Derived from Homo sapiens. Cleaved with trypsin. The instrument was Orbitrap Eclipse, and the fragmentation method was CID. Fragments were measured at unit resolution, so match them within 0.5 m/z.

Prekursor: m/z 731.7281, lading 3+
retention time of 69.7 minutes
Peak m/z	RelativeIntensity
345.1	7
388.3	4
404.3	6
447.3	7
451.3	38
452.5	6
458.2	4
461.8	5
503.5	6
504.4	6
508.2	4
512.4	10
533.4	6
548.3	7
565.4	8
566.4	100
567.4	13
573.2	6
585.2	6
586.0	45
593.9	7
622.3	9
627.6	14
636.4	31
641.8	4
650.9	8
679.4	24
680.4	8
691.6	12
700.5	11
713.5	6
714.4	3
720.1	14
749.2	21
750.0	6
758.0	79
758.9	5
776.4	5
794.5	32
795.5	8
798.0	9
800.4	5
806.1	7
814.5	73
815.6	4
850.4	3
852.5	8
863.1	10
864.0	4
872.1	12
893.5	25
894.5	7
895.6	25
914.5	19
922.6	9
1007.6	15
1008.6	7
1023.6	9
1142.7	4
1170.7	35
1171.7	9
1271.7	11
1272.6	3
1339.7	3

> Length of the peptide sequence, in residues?
Residues: 13.

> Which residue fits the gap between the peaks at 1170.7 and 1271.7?
Delta = 101.0; match: threonine (T) (residue mass 101.0).

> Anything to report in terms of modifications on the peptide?
Yes, list a TMTpro tag on the N-terminus and a TMTpro tag on K13.

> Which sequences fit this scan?
[+304.2071]-VEFNVNYTQDLDK[+304.2071] (prob. 99%)

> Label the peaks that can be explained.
[(566.4, "y2"), (814.5, "b11^2"), (586.0, "b7^2"), (451.3, "y1"), (1170.7, "b7"), (794.5, "y4 or b4"), (636.4, "b8^2"), (893.5, "b5"), (895.6, "y12^2"), (679.4, "y3"), (1007.6, "b6"), (627.6, "b8-18^2"), (567.4, "y2 M+1"), (872.1, "b12^2"), (691.6, "b9-18^2 or y9-18^2"), (700.5, "y9^2 or b9^2"), (1271.7, "b8"), (512.4, "y6^2"), (863.1, "b12-18^2"), (1023.6, "y6"), (922.6, "y5"), (1171.7, "b7 M+1"), (650.9, "y8^2"), (894.5, "b5 M+1"), (548.3, "y2-18"), (593.9, "y7^2"), (1008.6, "b6 M+1"), (452.5, "y1 M+1"), (404.3, "b1"), (533.4, "b2"), (461.8, "y5^2"), (641.8, "y8-18^2"), (1272.6, "b8 M+1")]

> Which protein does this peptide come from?
NIF3-like protein 1 (NIF3L1, Q9GZT8), residues 169 to 181.